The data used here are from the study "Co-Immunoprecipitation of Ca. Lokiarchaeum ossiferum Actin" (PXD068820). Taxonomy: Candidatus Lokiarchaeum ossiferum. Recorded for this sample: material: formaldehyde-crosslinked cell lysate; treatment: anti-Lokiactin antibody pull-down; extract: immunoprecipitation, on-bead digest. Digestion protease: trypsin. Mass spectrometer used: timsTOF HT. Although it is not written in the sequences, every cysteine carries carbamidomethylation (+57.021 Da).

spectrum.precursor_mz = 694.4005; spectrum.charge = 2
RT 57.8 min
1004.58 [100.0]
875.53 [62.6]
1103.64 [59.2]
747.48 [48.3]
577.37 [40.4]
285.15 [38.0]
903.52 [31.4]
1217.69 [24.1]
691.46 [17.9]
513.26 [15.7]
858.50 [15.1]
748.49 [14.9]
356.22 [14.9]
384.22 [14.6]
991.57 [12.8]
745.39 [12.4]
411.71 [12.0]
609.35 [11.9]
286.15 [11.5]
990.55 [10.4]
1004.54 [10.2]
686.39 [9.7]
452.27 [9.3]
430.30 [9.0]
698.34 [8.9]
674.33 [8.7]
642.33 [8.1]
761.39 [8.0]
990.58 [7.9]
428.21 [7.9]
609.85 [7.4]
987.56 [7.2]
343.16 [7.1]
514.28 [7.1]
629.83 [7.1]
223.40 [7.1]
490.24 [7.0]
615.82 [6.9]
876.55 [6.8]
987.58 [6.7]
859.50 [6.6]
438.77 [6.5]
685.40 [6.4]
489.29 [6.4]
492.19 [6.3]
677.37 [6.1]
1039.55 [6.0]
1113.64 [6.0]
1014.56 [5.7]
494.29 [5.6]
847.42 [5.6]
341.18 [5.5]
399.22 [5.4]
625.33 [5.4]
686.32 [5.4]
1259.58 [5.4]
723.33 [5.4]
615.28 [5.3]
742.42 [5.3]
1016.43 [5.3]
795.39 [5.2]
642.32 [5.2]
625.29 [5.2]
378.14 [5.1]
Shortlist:
* GNILSPANILFTK | 90%
Modified residues: none
Calculated mass: 1386.7871 Da
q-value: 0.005
From protein: WD40 repeat domain-containing protein (NEF87_000171, A0ABY6HK42)
Residues whose order the peaks leave open: G1-I3, P6-K13
Matched peaks:
1004.58 [100.0] <unassigned>
875.53 [62.6] <unassigned>
1103.64 [59.2] <y10+>
747.48 [48.3] <unassigned>
577.37 [40.4] <unassigned>
285.15 [38.0] <b3+>
903.52 [31.4] <y8+>
1217.69 [24.1] <unassigned>
691.46 [17.9] <unassigned>
513.26 [15.7] <unassigned>
858.50 [15.1] <unassigned>
748.49 [14.9] <unassigned>
356.22 [14.9] <unassigned>
384.22 [14.6] <unassigned>
991.57 [12.8] <unassigned>
745.39 [12.4] <unassigned>
411.71 [12.0] <unassigned>
609.35 [11.9] <unassigned>
286.15 [11.5] <unassigned>
990.55 [10.4] <y9+>
1004.54 [10.2] <unassigned>
686.39 [9.7] <unassigned>
452.27 [9.3] <y8++>
430.30 [9.0] <unassigned>
698.34 [8.9] <unassigned>
674.33 [8.7] <unassigned>
642.33 [8.1] <unassigned>
761.39 [8.0] <unassigned>
990.58 [7.9] <unassigned>
428.21 [7.9] <unassigned>
609.85 [7.4] <unassigned>
987.56 [7.2] <unassigned>
343.16 [7.1] <unassigned>
514.28 [7.1] <unassigned>
629.83 [7.1] <unassigned>
223.40 [7.1] <unassigned>
490.24 [7.0] <unassigned>
615.82 [6.9] <unassigned>
876.55 [6.8] <unassigned>
987.58 [6.7] <unassigned>
859.50 [6.6] <unassigned>
438.77 [6.5] <unassigned>
685.40 [6.4] <unassigned>
489.29 [6.4] <unassigned>
492.19 [6.3] <unassigned>
677.37 [6.1] <unassigned>
1039.55 [6.0] <unassigned>
1113.64 [6.0] <unassigned>
1014.56 [5.7] <unassigned>
494.29 [5.6] <unassigned>
847.42 [5.6] <unassigned>
341.18 [5.5] <unassigned>
399.22 [5.4] <unassigned>
625.33 [5.4] <unassigned>
686.32 [5.4] <unassigned>
1259.58 [5.4] <unassigned>
723.33 [5.4] <unassigned>
615.28 [5.3] <unassigned>
742.42 [5.3] <unassigned>
1016.43 [5.3] <unassigned>
795.39 [5.2] <unassigned>
642.32 [5.2] <unassigned>
625.29 [5.2] <unassigned>
378.14 [5.1] <unassigned>